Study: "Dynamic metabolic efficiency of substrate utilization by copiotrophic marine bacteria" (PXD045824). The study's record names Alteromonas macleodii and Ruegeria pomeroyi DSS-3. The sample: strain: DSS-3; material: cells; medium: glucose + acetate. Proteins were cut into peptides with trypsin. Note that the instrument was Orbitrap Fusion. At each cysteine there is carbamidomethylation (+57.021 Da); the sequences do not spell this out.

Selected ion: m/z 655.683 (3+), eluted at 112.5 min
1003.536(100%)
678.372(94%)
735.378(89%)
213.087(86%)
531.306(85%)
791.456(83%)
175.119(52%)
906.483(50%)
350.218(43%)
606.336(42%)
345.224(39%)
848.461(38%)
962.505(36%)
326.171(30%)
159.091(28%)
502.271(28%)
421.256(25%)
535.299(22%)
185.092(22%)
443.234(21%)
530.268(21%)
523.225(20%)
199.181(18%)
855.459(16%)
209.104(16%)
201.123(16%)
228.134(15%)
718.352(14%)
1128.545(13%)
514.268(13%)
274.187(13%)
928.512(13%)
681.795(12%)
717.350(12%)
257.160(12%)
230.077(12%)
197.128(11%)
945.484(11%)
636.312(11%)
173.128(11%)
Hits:
* IVHANAELNPDLFWAVR | 99%
Molecular formula: C91H137N25O24; Calculated monoisotopic mass: 1964.0268 Da; Bond coverage: 14 of 16; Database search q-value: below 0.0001; From protein: Oxidoreductase, FAD-binding protein (SPOA0208, Q5LL21); Species: Ruegeria pomeroyi; Neutral mass: 1964.027 Da; Residues the ladder does not order: I1-H3
Ions assigned: 159.091: imm(W) | 175.119: y(1)+ | 185.092: PD-CO internal | 209.104: HA internal | 213.087: PD internal | 228.134: LN internal | 257.160: y(2)-NH3+ | 274.187: y(2)+ | 326.171: PDL internal | 345.224: y(3)+ | 350.218: b(3)+ | 421.256: b(4)+ | 502.271: y(8)++ | 531.306: y(4)+ | 535.299: b(5)+ | 606.336: b(6)+ | 678.372: y(5)+ | 718.352: b(7)-NH3+ | 735.378: b(7)+ | 791.456: y(6)+ | 848.461: b(8)+ | 906.483: y(7)+ | 945.484: b(9)-NH3+ | 962.505: b(9)+ | 1003.536: y(8)+